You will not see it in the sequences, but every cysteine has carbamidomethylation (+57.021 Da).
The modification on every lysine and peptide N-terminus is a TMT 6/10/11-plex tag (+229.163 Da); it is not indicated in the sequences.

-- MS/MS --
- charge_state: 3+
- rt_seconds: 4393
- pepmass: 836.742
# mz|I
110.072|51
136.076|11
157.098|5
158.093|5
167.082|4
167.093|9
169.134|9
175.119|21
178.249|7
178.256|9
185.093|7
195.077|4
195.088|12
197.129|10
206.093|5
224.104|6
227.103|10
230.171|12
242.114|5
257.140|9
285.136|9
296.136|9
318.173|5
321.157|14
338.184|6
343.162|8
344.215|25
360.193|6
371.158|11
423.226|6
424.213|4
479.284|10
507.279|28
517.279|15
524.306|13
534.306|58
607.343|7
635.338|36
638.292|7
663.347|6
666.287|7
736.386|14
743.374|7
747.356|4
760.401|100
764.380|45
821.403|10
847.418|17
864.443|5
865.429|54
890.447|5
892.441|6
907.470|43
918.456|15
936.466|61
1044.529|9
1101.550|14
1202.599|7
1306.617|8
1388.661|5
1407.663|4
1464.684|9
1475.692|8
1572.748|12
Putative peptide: NYQETAPSGETGHFPEPVYR
Posterior probability: 99%
Chemical formula: C109[13C]4H163N28[15N]O36
Share of listed intensity explained: 91%
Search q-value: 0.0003
Observed mass: 2507.204 Da
Residues whose order the peaks leave open: G9-E10, P17-V18
Identified fragments: 110.072 is imm. H, 136.076 is imm. Y, 157.098 is internal-PS-28, 158.093 is y1-17, 167.082 is internal-PS-18, 167.093 is internal-GH-28, 169.134 is internal-PV-28, 175.119 is y1, 185.093 is internal-PS, 195.088 is internal-GH, 197.129 is internal-PV, 224.104 is internal-PSG-18, 227.103 is internal-PE, 230.171 is cleaved tag, 242.114 is internal-PSG, 257.140 is internal-HF-28, 285.136 is internal-HF, 296.136 is internal-TGH, 321.157 is y2-17, 338.184 is y2, 344.215 is b1, 360.193 is internal-PVY, 371.158 is internal-PSGE, 423.226 is internal-PEPV, 479.284 is a2, 507.279 is b2, 517.279 is y4-17, 534.306 is y4, 607.343 is a3, 635.338 is b3, 663.347 is y5, 736.386 is a4, 743.374 is y6-17, 747.356 is b4-17, 760.401 is y6, 764.380 is b4, 847.418 is b5-18, 865.429 is b5, 890.447 is y7-17, 907.470 is y7, 918.456 is b6-18, 936.466 is b6, 1044.529 is y8, 1101.550 is y9, 1202.599 is y10, 1306.617 is b10, 1388.661 is y12, 1407.663 is b11, 1464.684 is b12, 1475.692 is y13, 1572.748 is y14

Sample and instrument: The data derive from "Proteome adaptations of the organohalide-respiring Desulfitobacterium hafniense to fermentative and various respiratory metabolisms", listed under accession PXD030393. The sample under study is from Desulfitobacterium hafniense DCB-2. Experimental condition: strain: DCB-2; material: cells; extract: OFF-Gel peptide fraction; fraction: 03. Digestion protease: trypsin. Instrument: Orbitrap Fusion Lumos; fragmentation: HCD.